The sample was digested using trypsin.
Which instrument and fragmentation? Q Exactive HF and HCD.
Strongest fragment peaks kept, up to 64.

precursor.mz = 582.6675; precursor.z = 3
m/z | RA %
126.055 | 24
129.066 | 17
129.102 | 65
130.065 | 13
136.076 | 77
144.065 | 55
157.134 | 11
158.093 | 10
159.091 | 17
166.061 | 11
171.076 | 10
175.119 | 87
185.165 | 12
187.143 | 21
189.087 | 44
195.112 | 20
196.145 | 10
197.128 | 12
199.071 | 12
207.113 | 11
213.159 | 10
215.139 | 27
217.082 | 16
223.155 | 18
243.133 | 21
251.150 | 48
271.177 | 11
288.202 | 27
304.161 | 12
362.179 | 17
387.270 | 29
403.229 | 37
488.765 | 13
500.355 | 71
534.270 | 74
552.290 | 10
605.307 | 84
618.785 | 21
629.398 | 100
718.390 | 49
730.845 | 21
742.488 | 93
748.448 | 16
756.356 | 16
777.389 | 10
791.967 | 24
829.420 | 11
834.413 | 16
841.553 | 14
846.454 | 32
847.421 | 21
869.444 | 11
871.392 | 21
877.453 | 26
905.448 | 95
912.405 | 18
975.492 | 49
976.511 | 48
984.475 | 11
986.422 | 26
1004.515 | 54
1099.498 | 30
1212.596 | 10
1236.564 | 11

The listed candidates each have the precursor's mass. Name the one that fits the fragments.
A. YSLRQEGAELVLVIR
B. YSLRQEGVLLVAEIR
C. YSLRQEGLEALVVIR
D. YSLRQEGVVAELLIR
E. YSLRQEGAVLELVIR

Candidate E. Matched b and y fragment ions: 10 for A, 6 for B, 7 for C, 7 for D and 13 for E.

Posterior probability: 0.99
Assigned peaks: imm. Y (136.076); y1-NH3+ (158.093); y1+ (175.119); y2-NH3+ (271.177); y2+ (288.202); y3+ (387.270); y4+ (500.355); y5+ (629.398); y6+ (742.488); y13++ (748.448); b6+ (777.389); y14++ (791.967); b7+ (834.413); y7+ (841.553); a8+ (877.453); b8+ (905.448); b9+ (1004.515)